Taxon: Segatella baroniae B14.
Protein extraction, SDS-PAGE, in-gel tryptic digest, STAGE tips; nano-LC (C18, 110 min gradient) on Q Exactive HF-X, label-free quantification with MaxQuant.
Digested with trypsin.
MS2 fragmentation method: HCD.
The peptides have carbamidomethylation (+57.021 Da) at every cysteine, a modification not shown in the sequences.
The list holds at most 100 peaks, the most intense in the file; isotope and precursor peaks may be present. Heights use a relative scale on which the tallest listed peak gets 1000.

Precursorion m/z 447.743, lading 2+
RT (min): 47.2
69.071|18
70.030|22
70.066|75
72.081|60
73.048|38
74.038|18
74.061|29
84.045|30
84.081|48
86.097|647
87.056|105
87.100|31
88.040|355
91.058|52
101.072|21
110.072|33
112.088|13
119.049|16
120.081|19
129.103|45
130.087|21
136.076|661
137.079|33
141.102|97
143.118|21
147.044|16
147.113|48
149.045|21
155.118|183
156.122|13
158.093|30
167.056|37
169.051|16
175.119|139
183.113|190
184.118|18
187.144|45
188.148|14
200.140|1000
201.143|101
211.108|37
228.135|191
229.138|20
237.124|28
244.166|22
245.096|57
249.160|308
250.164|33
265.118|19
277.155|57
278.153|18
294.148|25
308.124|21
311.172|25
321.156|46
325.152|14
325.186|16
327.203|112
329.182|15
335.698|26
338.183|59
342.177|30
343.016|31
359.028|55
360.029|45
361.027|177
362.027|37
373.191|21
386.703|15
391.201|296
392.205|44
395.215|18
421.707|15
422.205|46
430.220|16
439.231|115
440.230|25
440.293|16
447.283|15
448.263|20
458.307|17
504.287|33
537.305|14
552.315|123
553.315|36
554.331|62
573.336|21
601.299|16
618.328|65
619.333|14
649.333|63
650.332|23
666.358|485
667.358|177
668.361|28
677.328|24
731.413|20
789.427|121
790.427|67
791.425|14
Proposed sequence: YLNLPM(+15.99)K
Confidence: 99%
Other possibilities: none found
Theoretical neutral mass: 893.4681 Da
Share of listed intensity explained: 37%
Protein's organism: Segatella baroniae
Observed mass: 893.471 Da
Order taken from the database: none
Fragment annotation: 70.066 -> immonium P; 84.081 -> immonium K-NH3; 86.097 -> immonium L/I; 87.056 -> immonium N; 87.100 -> immonium L/I 13C; 129.103 -> y1-H2O; 130.087 -> y1-NH3; 136.076 -> immonium Y; 137.079 -> immonium Y 13C; 147.113 -> y1; 249.160 -> a2; 250.164 -> a2 13C; 277.155 -> b2; 294.148 -> y2; 325.186 -> int. NLP; 327.203 -> y3-CH4SO; 373.191 -> b3-H2O; 391.201 -> b3; 392.205 -> b3 13C; 439.231 -> parent-NH3(2+); 504.287 -> b4; 554.331 -> y5-CH4SO; 601.299 -> y5-NH3; 618.328 -> y5; 619.333 -> y5 13C; 731.413 -> y6